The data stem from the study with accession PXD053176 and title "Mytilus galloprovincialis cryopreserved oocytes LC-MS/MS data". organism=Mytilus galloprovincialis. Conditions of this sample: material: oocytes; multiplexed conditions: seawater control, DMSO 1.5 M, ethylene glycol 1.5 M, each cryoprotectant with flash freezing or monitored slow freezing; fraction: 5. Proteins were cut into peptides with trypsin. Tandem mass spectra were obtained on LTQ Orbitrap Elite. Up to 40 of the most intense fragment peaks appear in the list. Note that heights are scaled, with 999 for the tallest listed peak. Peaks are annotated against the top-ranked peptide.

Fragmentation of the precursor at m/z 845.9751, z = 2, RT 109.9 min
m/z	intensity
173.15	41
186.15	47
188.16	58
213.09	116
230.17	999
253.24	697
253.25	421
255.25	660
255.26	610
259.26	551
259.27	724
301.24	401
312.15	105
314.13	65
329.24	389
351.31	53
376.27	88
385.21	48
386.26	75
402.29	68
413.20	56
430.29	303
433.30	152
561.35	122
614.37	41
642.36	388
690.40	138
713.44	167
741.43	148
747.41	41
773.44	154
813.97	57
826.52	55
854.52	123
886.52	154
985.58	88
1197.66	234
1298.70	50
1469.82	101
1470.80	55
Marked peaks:
ion	m/z
cleaved tag	230.17
a(1)	301.24
b(1)	329.24
b(4)	642.36
b(2)	430.29
y(9)-CH4SO	1197.66
a(5)	713.44
y(5)-CH4SO	773.44
y(6)-CH4SO	886.52
y(2)	433.30
b(5)	741.43
y(4)	690.40
b(6)	854.52
y(3)	561.35
int(PDV)	312.15
y(7)-CH4SO	985.58
y(1)	376.27
a(2)	402.29
int(TPD)	314.13
precursor-CH4SO 2+	813.97
int(TPDV)	413.20
a(6)	826.52
a(4)	614.37
Interpretation: (+229.16)-VTPDVLM(+15.99)EQGK(+229.16)
Est. probability: 99%
PTMs: a TMT 6/10/11-plex tag on the N-terminus, oxidation on M7 and a TMT 6/10/11-plex tag on K11; Elemental formula: C68[13C]8H129N15[15N]2O23S; Precursor mass error: -1.2 ppm; Bonds covered: 9 of 10; From protein: Citrate synthase (MGAL_10B048303, A0A8B6C153); Measured neutral mass: 1689.936 Da; Residues whose order the peaks leave open: P3-D4